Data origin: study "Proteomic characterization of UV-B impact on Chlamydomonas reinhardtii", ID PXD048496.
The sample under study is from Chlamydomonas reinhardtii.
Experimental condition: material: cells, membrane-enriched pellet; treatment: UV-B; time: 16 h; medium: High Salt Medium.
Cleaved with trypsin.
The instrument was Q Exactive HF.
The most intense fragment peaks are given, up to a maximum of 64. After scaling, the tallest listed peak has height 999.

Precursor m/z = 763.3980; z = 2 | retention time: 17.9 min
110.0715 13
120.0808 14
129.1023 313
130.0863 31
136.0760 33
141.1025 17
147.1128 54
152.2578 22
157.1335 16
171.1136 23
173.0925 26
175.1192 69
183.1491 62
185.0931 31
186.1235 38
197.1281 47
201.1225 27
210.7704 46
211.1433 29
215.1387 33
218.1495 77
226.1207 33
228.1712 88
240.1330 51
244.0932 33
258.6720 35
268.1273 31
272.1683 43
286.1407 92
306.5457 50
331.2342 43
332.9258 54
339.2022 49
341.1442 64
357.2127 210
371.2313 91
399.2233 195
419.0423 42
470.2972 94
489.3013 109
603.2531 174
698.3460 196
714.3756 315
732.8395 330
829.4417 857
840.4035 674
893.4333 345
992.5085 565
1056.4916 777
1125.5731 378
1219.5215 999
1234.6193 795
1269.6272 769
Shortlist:
1. VKELYGM(ox)AESALAK | confident
Modified residues: oxidation on M7
Formula: C67H112N16O22S
Error: -2.8 ppm
Backbone bonds with an ion: 8 of 13
Taxon: Chlamydomonas reinhardtii
Observed mass: 1524.781 Da
Order not fixed by the main ion series: V1-K2, G6-E9, S10-A11
Labelled peaks:
| m/z | ion |
|---|---|
| 147.1128 | y1+ |
| 218.1495 | y2+ |
| 331.2342 | y3+ |
| 489.3013 | y5+ |
| 893.4333 | y9+ |
| 1056.4916 | y10+ |
| 228.1712 | b2+ |
| 357.2127 | b3+ |
| 470.2972 | b4+ |
| 129.1023 | y1-H2O+ |
| 130.0863 | y1-NH3+ |
| 201.1225 | y2-NH3+ |
| 829.4417 | y9-CH4SO+ |
| 992.5085 | y10-CH4SO+ |
| 211.1433 | b2-NH3+ |
| 339.2022 | b3-H2O+ |
| 371.2313 | int KEL |
| 136.0760 | imm(Y) |